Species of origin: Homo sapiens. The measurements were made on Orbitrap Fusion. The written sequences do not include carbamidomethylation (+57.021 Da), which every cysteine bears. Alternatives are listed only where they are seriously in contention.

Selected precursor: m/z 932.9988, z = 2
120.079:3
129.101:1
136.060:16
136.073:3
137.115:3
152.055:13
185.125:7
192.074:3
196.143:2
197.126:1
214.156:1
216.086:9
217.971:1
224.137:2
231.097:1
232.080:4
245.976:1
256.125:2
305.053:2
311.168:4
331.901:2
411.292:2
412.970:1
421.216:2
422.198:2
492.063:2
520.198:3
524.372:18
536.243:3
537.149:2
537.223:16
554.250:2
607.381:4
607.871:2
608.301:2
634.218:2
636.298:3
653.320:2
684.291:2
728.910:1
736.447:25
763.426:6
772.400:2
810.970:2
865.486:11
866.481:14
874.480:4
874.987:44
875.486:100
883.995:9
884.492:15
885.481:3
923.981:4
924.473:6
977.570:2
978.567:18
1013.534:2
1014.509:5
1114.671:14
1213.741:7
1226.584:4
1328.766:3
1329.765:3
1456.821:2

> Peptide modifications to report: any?
Yes, the following: phosphorylation on S3, a heavy SILAC label on K7 and a heavy SILAC label on R15.

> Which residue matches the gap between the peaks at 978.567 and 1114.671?
The observed gap, 136.104, agrees with the residue mass of lysine (K) with a heavy SILAC label, 136.109.

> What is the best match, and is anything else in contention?
1) QIS(+79.97)QDVK(+8.01)LEPDILLR(+10.01) | confident, 99%

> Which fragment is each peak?
185.13 y_1 | 214.16 a_2 | 224.14 b_2-18 | 311.17 b_3-98 | 411.29 y_3 | 524.37 y_4 | 554.25 b_5-98 | 607.38 y_10(2+) | 634.22 b_5-18 | 653.32 b_6-98 | 728.91 y_12(2+) | 736.45 y_6 | 763.43 y_13-98(2+) | 865.49 y_7 | 884.00 parent-98(2+) | 884.49 parent-98(2+) 13C | 923.98 parent-18(2+) | 924.47 parent-17(2+) | 978.57 y_8 | 1114.67 y_9 | 1213.74 y_10 | 1226.58 b_10 | 1328.77 y_11 | 1329.77 y_11 13C | 1456.82 y_12

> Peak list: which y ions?
y1, y3, y4, y6, y7, y8, y9, y10, y11 and y12.

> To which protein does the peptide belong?
AMP deaminase 2 (AMPD2, Q01433), residues 112 to 126.

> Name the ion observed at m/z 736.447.
That peak, m/z 736.447, is y_6: the last 6 residues (PDILLR), charge 1+.

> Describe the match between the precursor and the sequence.
With a calculated m/z of 932.9986, the error comes to +0.2 ppm.